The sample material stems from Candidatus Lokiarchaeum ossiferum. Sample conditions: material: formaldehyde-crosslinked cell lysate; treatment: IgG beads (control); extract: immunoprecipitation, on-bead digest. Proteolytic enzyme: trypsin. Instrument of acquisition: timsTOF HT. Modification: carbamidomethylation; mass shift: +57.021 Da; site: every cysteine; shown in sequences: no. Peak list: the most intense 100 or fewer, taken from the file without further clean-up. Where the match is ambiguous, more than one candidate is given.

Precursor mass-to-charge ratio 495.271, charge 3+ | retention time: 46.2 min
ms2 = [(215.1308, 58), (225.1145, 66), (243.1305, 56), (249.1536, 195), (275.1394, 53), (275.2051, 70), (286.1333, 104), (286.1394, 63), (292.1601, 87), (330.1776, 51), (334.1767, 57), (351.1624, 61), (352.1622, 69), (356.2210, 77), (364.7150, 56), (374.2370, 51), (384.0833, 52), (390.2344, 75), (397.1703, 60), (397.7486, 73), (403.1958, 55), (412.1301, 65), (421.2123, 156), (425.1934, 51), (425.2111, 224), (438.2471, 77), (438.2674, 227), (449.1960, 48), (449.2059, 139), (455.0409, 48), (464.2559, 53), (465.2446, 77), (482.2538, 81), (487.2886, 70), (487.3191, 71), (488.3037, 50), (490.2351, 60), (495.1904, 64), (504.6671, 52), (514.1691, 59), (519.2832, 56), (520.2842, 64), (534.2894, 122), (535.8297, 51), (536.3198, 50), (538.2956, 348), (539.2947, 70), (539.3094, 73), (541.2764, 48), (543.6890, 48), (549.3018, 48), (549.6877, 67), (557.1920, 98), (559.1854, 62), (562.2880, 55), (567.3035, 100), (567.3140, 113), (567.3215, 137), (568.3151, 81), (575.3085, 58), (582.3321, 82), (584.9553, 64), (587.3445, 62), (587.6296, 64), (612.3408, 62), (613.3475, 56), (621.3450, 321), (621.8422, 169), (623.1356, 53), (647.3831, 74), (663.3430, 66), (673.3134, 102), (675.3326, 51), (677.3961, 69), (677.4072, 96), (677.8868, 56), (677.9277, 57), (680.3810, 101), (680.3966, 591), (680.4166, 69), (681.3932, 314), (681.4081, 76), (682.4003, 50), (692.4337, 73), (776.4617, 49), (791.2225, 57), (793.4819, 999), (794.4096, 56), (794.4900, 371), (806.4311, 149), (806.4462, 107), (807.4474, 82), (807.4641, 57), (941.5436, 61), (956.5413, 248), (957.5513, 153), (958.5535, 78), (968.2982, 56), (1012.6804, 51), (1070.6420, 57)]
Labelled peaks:
* 243.1305 = b2
* 275.2051 = y2
* 286.1394 = internal-LGD
* 390.2344 = internal-LYL
* 397.1703 = b4-H2O
* 438.2674 = y3
* 519.2832 = internal-YLIE
* 534.2894 = internal-IEYK
* 549.3018 = y4-H2O
* 567.3140 = y4
* 568.3151 = y4 isotope
* 612.3408 = y10-H2O^2
* 621.3450 = y10^2
* 621.8422 = y10^2 isotope
* 673.3134 = b6-H2O
* 677.8868 = y11^2
* 680.3966 = y5
* 776.4617 = y6-NH3
* 793.4819 = y6
* 794.4900 = y6 isotope
* 956.5413 = y7
* 957.5513 = y7 isotope
* 958.5535 = y7 2nd isotope
Candidate: ELGDLYLIEYKK (secure, 99%)
Monoisotopic mass: 1482.7970 Da
Bonds covered: 8 of 11
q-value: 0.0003
Protein: pyruvate, phosphate dikinase (NEF87_001511, A0ABY6HRP1)
Precursor neutral mass: 1482.791 Da
Stretches of unproven order: G3-L5